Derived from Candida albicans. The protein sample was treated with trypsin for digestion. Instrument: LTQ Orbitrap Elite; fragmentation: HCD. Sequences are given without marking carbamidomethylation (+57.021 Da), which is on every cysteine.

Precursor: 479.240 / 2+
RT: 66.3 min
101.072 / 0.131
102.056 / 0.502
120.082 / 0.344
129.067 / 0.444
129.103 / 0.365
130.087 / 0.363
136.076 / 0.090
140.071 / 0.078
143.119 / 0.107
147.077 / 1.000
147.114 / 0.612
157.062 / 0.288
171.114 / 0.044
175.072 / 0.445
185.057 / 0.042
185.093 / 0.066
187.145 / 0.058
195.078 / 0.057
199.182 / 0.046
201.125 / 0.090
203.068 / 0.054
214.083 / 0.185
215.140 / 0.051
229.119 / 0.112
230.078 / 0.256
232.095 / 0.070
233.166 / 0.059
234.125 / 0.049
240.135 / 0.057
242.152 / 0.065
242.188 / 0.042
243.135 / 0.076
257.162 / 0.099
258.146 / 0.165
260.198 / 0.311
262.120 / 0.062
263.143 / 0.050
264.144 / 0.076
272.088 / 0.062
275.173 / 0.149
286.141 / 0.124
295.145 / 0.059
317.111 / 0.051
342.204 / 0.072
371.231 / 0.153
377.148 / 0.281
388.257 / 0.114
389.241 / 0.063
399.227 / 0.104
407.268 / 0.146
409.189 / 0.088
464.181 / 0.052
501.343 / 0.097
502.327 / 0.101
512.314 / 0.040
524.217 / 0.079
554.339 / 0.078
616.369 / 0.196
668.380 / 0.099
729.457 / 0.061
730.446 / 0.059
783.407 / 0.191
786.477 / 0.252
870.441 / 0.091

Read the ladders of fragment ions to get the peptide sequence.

Precursor m/z = 479.240, charge = 2+, neutral mass = 956.465 Da.

From the C-terminus, the y series, with water plus one proton (19.018) as its origin:
y1 147.114: +128.096 = K
y2 260.198: +113.084 = L/I
y3 407.268: +147.070 = F
y4 554.339: +147.071 = F
y5 668.380: +114.041 = N
y6 783.407: +115.027 = D
y7 870.441: +87.034 = S
Mass difference, last y ion to MH+: 87.03 = S

The peptide in the match is SSDNFFIK, at 956.460 Da by calculation. The masses do not tell L from I, so that choice is not read from the ladders.

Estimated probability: 99%
Fragment ions:
  147.114 y1+
  260.198 y2+
  407.268 y3+
  554.339 y4+
  668.380 y5+
  783.407 y6+
  870.441 y7+
  175.072 b2+
  129.103 y1-H2O+
  130.087 y1-NH3+
  242.188 y2-H2O+
  157.062 b2-H2O+
  272.088 b3-H2O+
  147.077 a2+
  185.057 int. SD-H2O
  203.068 int. SD
  230.078 int. DN
  234.125 int. NF-CO
  262.120 int. NF
  295.145 int. FF
  317.111 int. SDN
  377.148 int. DNF
  409.189 int. NFF
  464.181 int. SDNF
  524.217 int. DNFF
  120.082 imm F